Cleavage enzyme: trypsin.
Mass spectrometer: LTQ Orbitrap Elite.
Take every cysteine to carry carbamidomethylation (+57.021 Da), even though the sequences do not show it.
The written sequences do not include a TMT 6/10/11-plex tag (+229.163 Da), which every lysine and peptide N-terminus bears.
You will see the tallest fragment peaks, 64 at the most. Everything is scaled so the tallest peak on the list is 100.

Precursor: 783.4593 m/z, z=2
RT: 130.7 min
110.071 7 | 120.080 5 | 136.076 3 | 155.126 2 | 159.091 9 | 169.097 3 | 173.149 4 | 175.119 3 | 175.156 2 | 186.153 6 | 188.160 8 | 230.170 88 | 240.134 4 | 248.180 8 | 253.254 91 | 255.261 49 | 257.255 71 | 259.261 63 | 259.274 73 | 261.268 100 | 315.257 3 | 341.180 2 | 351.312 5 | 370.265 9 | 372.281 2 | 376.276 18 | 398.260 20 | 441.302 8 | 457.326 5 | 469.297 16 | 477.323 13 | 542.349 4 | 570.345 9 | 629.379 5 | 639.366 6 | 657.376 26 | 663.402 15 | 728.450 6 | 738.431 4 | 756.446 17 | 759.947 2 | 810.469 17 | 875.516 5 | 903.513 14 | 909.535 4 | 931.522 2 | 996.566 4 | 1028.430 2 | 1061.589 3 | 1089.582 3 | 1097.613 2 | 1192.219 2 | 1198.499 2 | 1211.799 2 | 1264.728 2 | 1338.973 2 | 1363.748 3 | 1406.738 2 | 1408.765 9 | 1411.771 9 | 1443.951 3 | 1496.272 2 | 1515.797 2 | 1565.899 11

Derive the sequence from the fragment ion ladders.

Precursor (2+) at m/z 783.4593: neutral mass 1564.904 Da.

y series, reading in from the C-terminus, initial value water plus a proton (19.018):
y1 376.276: +357.258 = K(+229.16)
y2 477.323: +101.047 = T
y3 663.402: +186.079 = W
y4 810.469: +147.067 = F
y5 909.535: +99.066 = V
y6 996.566: +87.031 = S
y7 1097.613: +101.047 = T
From the end of the y ladder to the whole peptide (MH+): 468.30 = a gap (residues unknown)

b series read N-terminus first; origin at a proton (1.007):
b2 398.260: +397.253 = a gap, perhaps A + P, after taking off the terminal +229.16
b3 469.297: +71.037 = A
b4 570.345: +101.048 = T
b5 657.376: +87.031 = S
b6 756.446: +99.070 = V
b7 903.513: +147.067 = F
b8 1089.582: +186.069 = W
Remaining mass between the last b ion and MH+ - H2O: 458.32 = a gap, perhaps K(+229.16) + T

From these steps alone: {397.253}ATSVFWTK.

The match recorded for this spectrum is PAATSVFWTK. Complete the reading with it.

The gap of 397.253 is [+229.1629]-PA, calculated 397.253.
Its calculated mass is 1564.902 Da, and the precursor gives 1564.904.

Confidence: 99%
Fragment matches: 120.080 Imm-F | 159.091 Imm-W | 230.170 cleaved tag | 370.265 a2 | 376.276 y1 | 398.260 b2 | 441.302 a3 | 469.297 b3 | 477.323 y2 | 542.349 a4 | 570.345 b4 | 629.379 a5 | 639.366 b5-H2O | 657.376 b5 | 663.402 y3 | 728.450 a6 | 738.431 b6-H2O | 756.446 b6 | 810.469 y4 | 875.516 a7 | 903.513 b7 | 909.535 y5 | 996.566 y6 | 1089.582 b8 | 1097.613 y7 | 1565.899 precursor